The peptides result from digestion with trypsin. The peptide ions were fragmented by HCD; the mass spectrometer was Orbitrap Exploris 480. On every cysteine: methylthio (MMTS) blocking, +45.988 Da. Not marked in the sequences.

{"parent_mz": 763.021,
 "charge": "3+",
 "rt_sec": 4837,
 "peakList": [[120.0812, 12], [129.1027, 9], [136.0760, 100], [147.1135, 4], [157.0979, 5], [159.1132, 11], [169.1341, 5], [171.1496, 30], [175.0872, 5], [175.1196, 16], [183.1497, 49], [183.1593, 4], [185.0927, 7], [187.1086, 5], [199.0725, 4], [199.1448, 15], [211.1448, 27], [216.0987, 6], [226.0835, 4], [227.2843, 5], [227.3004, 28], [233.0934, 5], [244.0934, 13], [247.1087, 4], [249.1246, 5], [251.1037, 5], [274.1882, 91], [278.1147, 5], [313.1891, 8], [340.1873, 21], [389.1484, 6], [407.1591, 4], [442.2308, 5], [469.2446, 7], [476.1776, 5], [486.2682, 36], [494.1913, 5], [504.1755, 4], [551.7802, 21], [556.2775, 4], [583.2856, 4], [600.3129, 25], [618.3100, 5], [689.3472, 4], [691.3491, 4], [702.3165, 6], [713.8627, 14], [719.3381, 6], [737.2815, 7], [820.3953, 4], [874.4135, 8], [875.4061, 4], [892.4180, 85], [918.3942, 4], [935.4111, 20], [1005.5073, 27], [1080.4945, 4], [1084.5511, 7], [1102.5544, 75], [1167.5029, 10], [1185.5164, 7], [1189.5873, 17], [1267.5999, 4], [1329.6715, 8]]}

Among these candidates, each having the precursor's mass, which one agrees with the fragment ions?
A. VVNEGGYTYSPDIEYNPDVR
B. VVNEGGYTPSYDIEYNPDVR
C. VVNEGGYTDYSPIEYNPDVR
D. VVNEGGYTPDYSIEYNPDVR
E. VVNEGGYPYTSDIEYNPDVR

It is C, VVNEGGYTDYSPIEYNPDVR. The b and y ions that match come to 12 for A, 12 for B, 17 for C, 12 for D and 12 for E.

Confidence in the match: 99%
Matched peaks: {"y1 +R": 175.1196, "y2 +V": 274.1882, "y4 +PD": 486.2682, "y5 +N": 600.3129, "y7 +EY": 892.4180, "y8 +I": 1005.5073, "y9 +P": 1102.5544, "y9^2": 551.7802, "y10 +S": 1189.5873, "b2 +VV": 199.1448, "b3 +N": 313.1891, "b4 +E": 442.2308, "b6 +GG": 556.2775, "b7 +Y": 719.3381, "b8 +T": 820.3953, "b9 +D": 935.4111, "b11 +YS": 1185.5164, "y4-NH3": 469.2446, "y5-NH3": 583.2856, "y7-H2O": 874.4135, "y9-H2O": 1084.5511, "b7-NH3": 702.3165, "b9-NH3": 918.3942, "b11-H2O": 1167.5029, "a2": 171.1496, "int. SP-CO": 157.0979, "int. PI-CO": 183.1497, "int. SP": 185.0927, "int. PI": 211.1448, "int. NE-CO": 216.0987, "int. NE-H2O": 226.0835, "int. YS-H2O": 233.0934, "int. NE": 244.0934, "int. YS": 251.1037, "int. YN": 278.1147, "int. PIE": 340.1873, "int. EYN-H2O": 389.1484, "int. EYN": 407.1591, "immonium Y": 136.0760}